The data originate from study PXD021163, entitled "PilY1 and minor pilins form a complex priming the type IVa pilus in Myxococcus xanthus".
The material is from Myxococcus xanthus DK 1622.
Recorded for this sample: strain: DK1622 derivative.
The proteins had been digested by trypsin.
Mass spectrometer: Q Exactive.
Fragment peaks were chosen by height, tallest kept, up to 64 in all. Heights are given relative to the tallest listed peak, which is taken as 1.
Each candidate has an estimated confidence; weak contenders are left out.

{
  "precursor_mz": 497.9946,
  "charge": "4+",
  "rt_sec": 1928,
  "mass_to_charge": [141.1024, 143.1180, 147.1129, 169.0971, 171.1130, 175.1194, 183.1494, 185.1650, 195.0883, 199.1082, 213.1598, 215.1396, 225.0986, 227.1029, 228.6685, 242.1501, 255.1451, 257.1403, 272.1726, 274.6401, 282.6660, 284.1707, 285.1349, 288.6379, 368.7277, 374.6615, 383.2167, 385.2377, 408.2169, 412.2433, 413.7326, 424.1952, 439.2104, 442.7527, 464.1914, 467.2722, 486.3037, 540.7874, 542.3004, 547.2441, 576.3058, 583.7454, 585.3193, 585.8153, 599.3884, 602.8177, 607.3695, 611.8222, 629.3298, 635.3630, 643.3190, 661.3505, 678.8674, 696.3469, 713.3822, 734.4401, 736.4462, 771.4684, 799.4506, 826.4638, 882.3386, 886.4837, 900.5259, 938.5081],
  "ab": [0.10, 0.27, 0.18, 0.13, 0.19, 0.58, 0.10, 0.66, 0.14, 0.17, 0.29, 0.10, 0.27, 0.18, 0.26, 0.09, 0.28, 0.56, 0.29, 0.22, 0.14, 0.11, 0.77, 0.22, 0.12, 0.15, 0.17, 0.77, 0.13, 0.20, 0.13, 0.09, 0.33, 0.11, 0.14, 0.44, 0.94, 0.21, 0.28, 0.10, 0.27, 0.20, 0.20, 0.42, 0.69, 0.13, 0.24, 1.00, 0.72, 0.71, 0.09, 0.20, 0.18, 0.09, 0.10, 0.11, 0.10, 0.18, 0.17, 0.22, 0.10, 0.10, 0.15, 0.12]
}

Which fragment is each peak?
y1 +R at 175.1194 | y2 +P at 272.1726 | y4 +TL at 486.3037 | y5 +L at 599.3884 | y6 +H at 736.4462 | y6²⁺ at 368.7277 | y7²⁺ +S at 412.2433 | y8 +D at 938.5081 | b2 +HF at 285.1349 | b4 +PG at 439.2104 | b5²⁺ +H at 288.6379 | b7²⁺ +GD at 374.6615 | b11²⁺ at 583.7454 | y2-NH3 at 255.1451 | a2 at 257.1403 | PGHGD internal at 464.1914

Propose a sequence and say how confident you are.
HFPGHGDTTTDSHLTLPR
Conf.: almost certain, 99%
Competing matches: none

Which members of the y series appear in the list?
y1, y2, y4, y5, y6, y7 and y8.

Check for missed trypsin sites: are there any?
No, none.

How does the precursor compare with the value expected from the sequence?
Since the calculated m/z is 497.9948, the error works out to -0.4 ppm.

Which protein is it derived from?
Glycosyl hyrolase, family 3 (MXAN_6621, Q1CXY4), residues 173 to 190.